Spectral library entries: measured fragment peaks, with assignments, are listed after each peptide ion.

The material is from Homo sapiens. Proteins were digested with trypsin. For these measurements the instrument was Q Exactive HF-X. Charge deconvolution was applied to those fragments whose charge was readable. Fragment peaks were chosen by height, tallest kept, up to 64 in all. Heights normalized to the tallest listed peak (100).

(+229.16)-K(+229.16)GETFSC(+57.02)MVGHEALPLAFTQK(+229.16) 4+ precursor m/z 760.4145
(110.071,59)[imm(H)] (120.081,15)[imm(F)] (136.076,5) (143.081,4) (167.093,13)[internal GH-CO]
(175.119,8) (183.149,16)[internal LP-CO] (195.088,5)[internal GH] (211.144,13)[internal LP] (230.170,39)[cleaved tag]
(267.109,6)[internal HE] (280.165,4) (282.181,11)[internal ALP] (303.176,4) (324.130,7)[internal GHE]
(329.239,5) (343.254,4) (359.192,17) (376.275,34)[y1] (395.167,4)[internal GHEA]
(473.329,13) (487.307,4)[y2-NH3] (504.334,20)[y2] (605.382,29)[y3] (730.392,4)
(752.450,24)[y4] (823.487,21)[y5] (936.571,7)[y6] (946.969,6)[b13++] (947.483,16)
(1033.623,45)[y7] (1048.549,4) (1108.637,4)[b6] (1240.674,7)[a7] (1268.670,31)[b7]
(1294.683,6) (1308.701,4) (1371.716,7)[a8] (1399.710,38)[b8] (1401.702,7)
(1450.776,12) (1493.779,4) (1498.778,34)[b9] (1555.800,76)[b10] (1558.836,4)
(1585.806,4) (1587.833,5) (1664.861,49)[a11] (1692.859,43)[b11] (1694.850,10)
(1716.876,12) (1759.882,5) (1787.914,8) (1793.906,17)[a12] (1795.892,5)
(1803.889,4)[b12-H2O] (1821.899,100)[b12] (1874.929,4)[b13-H2O] (1892.936,59)[b13] (1978.010,4)
(2006.019,11)[b14] (2124.124,10) (2278.367,22) (2279.245,35)
Estimated probability: 0.99